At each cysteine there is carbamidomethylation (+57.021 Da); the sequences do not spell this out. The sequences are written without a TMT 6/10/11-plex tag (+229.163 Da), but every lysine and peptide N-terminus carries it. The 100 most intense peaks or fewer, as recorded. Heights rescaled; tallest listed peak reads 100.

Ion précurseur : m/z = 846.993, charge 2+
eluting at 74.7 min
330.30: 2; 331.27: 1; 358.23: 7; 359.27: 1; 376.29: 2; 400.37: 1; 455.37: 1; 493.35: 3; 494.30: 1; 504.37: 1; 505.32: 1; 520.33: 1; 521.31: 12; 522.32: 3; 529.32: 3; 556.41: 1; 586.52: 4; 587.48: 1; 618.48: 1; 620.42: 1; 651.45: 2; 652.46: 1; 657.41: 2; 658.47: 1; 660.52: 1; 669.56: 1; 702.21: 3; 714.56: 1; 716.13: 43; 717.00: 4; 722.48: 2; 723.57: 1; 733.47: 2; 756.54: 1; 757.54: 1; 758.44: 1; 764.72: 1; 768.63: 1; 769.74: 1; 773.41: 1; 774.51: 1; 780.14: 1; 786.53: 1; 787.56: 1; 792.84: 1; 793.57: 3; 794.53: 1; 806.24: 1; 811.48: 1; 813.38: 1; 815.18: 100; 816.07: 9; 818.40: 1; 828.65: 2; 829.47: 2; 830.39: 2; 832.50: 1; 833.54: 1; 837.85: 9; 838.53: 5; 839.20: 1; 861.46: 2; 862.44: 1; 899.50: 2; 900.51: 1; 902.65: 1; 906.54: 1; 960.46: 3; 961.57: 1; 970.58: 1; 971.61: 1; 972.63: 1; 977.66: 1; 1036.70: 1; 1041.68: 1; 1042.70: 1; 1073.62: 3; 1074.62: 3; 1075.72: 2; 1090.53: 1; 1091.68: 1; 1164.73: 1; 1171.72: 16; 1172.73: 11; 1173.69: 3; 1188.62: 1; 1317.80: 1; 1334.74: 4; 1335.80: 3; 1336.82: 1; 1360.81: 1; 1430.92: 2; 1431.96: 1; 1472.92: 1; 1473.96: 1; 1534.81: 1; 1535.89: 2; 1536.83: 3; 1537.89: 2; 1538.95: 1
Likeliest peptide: QYPPAIAAFQK with an M+1 precursor
How sure: highly likely
Modifications: only the fixed ones; Elemental formula: C75[13C]8H128N16[15N]2O19; Matched intensity: 21%; Order taken from the database: P4-I6, A7-K11
Assignments:
793.57,y5
1074.62,y8
1171.72,y9
586.52,y9 2+
1334.74,y10
521.31,b2
960.46,y7-NH3
330.30,a1
493.35,a2
522.32,b2 isotope
794.53,y5 isotope
961.57,y7-NH3 isotope
1075.72,y8 isotope
1172.73,y9 isotope
1335.80,y10 isotope

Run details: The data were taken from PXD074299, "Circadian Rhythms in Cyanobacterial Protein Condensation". Sample: Synechococcus elongatus PCC 7942 = FACHB-805. Sample details: strain: PCC 7942; time: dusk; extract: soluble supernatant fraction. The peptides result from digestion with trypsin. Mass spectrometer Orbitrap Fusion Lumos, fragmentation CID. MS2 resolution: low (0.5 m/z tolerance).